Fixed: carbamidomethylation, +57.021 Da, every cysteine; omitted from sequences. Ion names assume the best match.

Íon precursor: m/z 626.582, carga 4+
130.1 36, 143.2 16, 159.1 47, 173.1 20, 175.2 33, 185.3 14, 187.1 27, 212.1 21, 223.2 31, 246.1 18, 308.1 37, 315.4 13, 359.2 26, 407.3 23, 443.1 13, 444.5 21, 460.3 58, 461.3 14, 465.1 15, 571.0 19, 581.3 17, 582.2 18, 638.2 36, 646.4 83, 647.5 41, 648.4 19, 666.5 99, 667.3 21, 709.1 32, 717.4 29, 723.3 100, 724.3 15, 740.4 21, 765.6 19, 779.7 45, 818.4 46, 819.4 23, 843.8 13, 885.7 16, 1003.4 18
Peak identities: 723.3 (b14++), 666.5 (b13++), 646.4 (y5+), 460.3 (y4+), 159.1 (immonium W), 818.4 (y7+), 779.7 (b15++), 647.5 (y5+ isotope), 308.1 (b3+), 175.2 (y1+), 717.4 (y6+), 359.2 (y3+), 819.4 (y7+ isotope), 407.3 (b4+), 444.5 (b13+++), 246.1 (y2+), 143.2 (a2+), 461.3 (y4+ isotope), 843.8 (b16++)
Candidate: AVHVKDDGLHGSDLIQTAWTLAR
Assignment confidence: 99%
Theoretical neutral mass: 2502.2979 Da; Intensity explained: 64%; Backbone bonds with an ion: 12 of 22; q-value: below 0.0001; Protein: Electron transfer flavoprotein subunit beta (etfB, I7G6A9); Residues: 85-107; Observed mass: 2502.299 Da

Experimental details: Biological source: Mycolicibacterium smegmatis. Sample details: material: whole cells; medium: Middlebrook 7H9; time: mid-exponential phase (OD600 0.8); genotype: wild type. Peptides were produced with trypsin as the protease. Instrument of acquisition: Orbitrap Fusion. Fragments were measured at unit resolution, so match them within 0.5 m/z.